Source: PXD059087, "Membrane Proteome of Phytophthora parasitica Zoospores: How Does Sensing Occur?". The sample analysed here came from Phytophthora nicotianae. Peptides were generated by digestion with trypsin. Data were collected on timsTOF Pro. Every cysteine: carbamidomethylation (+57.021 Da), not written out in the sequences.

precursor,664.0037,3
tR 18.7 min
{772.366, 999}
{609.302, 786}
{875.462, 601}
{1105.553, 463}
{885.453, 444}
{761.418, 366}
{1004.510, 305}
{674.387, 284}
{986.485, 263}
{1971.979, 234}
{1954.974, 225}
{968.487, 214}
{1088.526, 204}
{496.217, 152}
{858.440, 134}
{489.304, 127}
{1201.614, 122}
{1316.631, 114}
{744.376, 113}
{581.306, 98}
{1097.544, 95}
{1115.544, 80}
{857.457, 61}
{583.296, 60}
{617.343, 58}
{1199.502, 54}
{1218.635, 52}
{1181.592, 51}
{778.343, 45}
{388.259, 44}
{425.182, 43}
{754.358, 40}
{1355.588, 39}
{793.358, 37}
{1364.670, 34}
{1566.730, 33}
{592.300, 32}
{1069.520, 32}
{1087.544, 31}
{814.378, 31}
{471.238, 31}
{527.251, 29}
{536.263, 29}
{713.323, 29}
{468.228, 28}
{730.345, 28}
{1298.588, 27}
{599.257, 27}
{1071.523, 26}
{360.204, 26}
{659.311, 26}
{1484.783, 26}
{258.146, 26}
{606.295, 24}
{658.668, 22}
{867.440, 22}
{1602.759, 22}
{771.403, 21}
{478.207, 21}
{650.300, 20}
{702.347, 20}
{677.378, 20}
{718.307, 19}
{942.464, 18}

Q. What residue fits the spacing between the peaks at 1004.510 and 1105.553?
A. Gap 101.043: threonine (T), residue mass 101.048.

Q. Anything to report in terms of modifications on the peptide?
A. No.

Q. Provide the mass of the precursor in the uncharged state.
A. The expression (m/z − 1.00728) × 3 evaluates to 1988.989 Da.

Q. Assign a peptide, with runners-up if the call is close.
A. HASEALYLTENSGQTLQK
Estimated probability: 0.99

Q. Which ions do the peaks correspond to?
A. 772.366 b7, 609.302 b6, 875.462 y8, 1105.553 y10, 885.453 b8, 761.418 y7, 1004.510 y9, 674.387 y6, 986.485 b9, 968.487 b9-H2O, 1088.526 y10-NH3, 496.217 b5, 858.440 y8-NH3, 489.304 y4, 1201.614 y11-NH3, 1316.631 b12, 744.376 a7, 581.306 a6, 1097.544 b10-H2O, 1115.544 b10, 857.457 y8-H2O, 1218.635 y11, 388.259 y3, 425.182 b4, 754.358 b7-H2O, 793.358 b15-NH3^2+, 1364.670 y12-NH3, 1087.544 y10-H2O, 1298.588 b12-H2O, 258.146 y2-NH3, 606.295 b11-H2O^2+, 867.440 b8-H2O, 1602.759 b15, 478.207 b5-H2O, 650.300 b12-NH3^2+

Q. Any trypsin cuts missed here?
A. No missed cleavages.

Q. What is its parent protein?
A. Macro domain-containing protein (AM587_10011648, A0A0W8B9P5), residues 576 to 593; it is shared, with other genes numbering 4.

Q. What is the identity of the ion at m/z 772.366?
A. m/z 772.366 is identified as b7, representing the first 7 residues (HASEALY), charge 1+.

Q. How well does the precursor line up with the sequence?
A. Expected m/z 664.0007; deviation +4.5 ppm.